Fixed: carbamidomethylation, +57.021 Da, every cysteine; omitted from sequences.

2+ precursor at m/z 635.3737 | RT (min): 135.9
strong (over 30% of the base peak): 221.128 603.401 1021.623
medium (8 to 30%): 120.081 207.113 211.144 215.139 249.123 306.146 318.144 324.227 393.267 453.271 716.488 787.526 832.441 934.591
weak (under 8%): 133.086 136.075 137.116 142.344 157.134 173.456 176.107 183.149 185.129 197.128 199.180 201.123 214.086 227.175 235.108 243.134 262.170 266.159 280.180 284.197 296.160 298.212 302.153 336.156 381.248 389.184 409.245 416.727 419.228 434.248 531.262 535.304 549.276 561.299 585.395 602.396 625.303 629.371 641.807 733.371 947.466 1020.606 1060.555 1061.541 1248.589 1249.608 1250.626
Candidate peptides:
1. TFSFAIPLIEK(+4) [0.99]
Formula: C62H92[2H]4N12O16
Calculated mass: 1268.7318 Da
Precursor error: +0.8 ppm
Matched intensity: 74%
Backbone bonds with an ion: 7 of 10
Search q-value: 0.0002
Protein: Nucleolar RNA helicase 2 (DDX21, Q9NR30)
Neutral mass: 1268.733 Da
Order not shown by the fragments: T1-F2, P7-L8, E10-K11
Marked peaks: [(120.081, "imm F"), (157.134, "AI-CO internal"), (183.149, "IP-CO internal"), (185.129, "AI internal"), (199.180, "LI-CO internal"), (207.113, "FS-CO internal"), (211.144, "IP internal"), (215.139, "IE-CO internal"), (221.128, "a2"), (227.175, "LI internal"), (235.108, "FS internal"), (243.134, "IE internal"), (249.123, "b2"), (262.170, "y2-H2O"), (280.180, "y2"), (306.146, "SFA internal"), (318.144, "b3-H2O"), (324.227, "IPL internal"), (336.156, "b3"), (393.267, "y3"), (419.228, "SFAI internal"), (453.271, "PLIE internal"), (585.395, "y5-H2O"), (603.401, "y5"), (716.488, "y6"), (787.526, "y7"), (934.591, "y8"), (1021.623, "y9")]

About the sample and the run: Derived from Homo sapiens. Sample conditions: strain: HEK293T; material: cells; extract: FLAG pull-down of PP7-tagged RNA. Peptides were generated by digestion with trypsin. Acquisition details: instrument Orbitrap Fusion, fragmentation HCD.